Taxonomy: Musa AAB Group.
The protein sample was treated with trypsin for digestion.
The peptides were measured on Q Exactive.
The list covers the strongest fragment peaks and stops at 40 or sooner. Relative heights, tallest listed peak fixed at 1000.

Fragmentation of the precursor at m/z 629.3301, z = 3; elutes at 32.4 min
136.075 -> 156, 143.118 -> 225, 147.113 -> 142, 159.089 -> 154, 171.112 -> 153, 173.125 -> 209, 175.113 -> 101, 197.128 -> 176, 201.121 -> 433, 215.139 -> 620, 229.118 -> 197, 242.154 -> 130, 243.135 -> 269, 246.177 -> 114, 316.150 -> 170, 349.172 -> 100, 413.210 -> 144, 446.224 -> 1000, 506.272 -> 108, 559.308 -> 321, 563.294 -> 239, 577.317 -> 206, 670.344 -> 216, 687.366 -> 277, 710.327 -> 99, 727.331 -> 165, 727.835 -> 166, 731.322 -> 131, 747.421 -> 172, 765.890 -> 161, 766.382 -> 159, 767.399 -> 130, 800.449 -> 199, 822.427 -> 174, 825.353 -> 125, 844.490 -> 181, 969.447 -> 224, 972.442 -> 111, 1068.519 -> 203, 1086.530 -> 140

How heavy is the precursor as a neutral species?
The expression (m/z − 1.00728) × 3 evaluates to 1884.968 Da.

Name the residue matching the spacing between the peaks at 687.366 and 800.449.
The step is 113.083; leucine or isoleucine (L/I) has residue mass 113.084 and matches it.

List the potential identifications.
- ELLSGEKDDVIQLPSDK: confident, 99%

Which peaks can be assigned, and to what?
147.113 [y1], 215.139 [a2], 243.135 [b2], 349.172 [y3], 446.224 [y4], 559.308 [y5], 670.344 [y6-NH3], 687.366 [y6], 765.890 [y14++], 800.449 [y7], 822.427 [y15++], 969.447 [b9-H2O], 1068.519 [b10-H2O], 1086.530 [b10]